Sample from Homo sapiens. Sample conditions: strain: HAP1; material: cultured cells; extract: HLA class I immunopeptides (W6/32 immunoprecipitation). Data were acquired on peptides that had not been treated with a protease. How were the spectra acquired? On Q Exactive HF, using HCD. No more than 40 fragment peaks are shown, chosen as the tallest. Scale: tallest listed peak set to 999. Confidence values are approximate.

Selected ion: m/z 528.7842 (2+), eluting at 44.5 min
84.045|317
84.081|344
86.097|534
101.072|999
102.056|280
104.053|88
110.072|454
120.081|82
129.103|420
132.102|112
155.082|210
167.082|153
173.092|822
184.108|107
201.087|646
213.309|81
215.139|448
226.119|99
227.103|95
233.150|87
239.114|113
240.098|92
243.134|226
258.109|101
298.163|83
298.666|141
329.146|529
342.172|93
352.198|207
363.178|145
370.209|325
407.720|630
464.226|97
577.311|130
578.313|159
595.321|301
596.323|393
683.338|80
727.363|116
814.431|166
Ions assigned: y1 +L = 132.102, y7 = 814.431, y7 2+ = 407.720, b2 +LE = 243.134, a2 = 215.139, PEEKQA internal = 683.338, imm. E-H2O = 84.045, imm. K-NH3 = 84.081, imm. L/I = 86.097, imm. Q = 101.072, imm. E = 102.056
Proposed peptides:
#1 LEPEEKQAL: 75%
#2 none of these: 25%